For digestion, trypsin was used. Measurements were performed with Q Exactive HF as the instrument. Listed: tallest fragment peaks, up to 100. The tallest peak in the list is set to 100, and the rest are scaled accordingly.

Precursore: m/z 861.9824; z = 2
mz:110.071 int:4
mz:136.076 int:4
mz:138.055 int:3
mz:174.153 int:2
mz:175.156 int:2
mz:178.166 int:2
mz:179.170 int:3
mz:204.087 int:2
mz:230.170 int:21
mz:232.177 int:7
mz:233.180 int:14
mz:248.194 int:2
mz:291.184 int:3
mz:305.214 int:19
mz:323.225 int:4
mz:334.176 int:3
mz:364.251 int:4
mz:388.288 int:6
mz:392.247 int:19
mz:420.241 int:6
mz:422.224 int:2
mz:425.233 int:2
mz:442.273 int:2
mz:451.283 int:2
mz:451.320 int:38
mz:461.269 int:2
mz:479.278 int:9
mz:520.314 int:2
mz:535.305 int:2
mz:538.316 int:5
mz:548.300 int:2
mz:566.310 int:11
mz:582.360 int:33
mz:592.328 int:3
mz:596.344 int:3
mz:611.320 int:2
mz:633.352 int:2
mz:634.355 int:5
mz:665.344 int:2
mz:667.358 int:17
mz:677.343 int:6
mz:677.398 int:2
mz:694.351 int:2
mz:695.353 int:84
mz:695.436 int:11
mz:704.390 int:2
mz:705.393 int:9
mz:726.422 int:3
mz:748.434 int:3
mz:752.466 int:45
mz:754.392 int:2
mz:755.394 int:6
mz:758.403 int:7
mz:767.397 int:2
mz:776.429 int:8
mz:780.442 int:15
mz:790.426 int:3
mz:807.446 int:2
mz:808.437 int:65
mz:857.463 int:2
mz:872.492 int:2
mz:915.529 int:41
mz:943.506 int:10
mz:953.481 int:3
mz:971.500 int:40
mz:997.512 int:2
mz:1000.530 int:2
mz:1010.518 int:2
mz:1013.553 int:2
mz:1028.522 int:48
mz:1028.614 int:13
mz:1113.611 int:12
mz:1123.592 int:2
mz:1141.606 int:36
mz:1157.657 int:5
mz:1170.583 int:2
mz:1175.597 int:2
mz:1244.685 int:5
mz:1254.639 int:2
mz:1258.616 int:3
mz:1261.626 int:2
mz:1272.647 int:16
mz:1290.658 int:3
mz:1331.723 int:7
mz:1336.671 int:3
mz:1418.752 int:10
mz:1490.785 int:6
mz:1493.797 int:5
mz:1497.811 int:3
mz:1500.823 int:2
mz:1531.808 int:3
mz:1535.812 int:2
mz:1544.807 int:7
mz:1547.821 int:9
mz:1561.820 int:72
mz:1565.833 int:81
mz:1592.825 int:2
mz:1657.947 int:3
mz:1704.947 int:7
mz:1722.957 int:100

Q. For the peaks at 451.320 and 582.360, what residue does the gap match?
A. Difference 131.040, in line with methionine (M) (residue mass 131.040).

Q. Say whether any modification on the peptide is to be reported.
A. Yes, the peptide carries a TMTpro tag on the N-terminus and a TMTpro tag on K10.

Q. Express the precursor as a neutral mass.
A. 1721.950 Da, where the mass equals 2 times (m/z − 1.00728).

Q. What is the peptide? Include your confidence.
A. [TMTpro]-SSSEIYGLMK[TMTpro]
Assignment confidence: near certain, 99%

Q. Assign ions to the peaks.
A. 451.32 y1 | 582.36 y2 | 752.47 y4 | 915.53 y5 | 1028.61 y6 | 1157.66 y7 | 1244.69 y8 | 1331.72 y9 | 392.25 b1 | 479.28 b2 | 566.31 b3 | 695.35 b4 | 808.44 b5 | 971.50 b6 | 1028.52 b7 | 1141.61 b8 | 1272.65 b9 | 461.27 b2-H2O | 548.30 b3-H2O | 677.34 b4-H2O | 790.43 b5-H2O | 953.48 b6-H2O | 1010.52 b7-H2O | 1123.59 b8-H2O | 1254.64 b9-H2O | 364.25 a1 | 451.28 a2 | 538.32 a3 | 667.36 a4 | 780.44 a5 | 943.51 a6 | 1000.53 a7 | 1113.61 a8 | 1722.96 precursor | 334.18 int. IYG | 136.08 Y immonium | 305.21 cleaved tag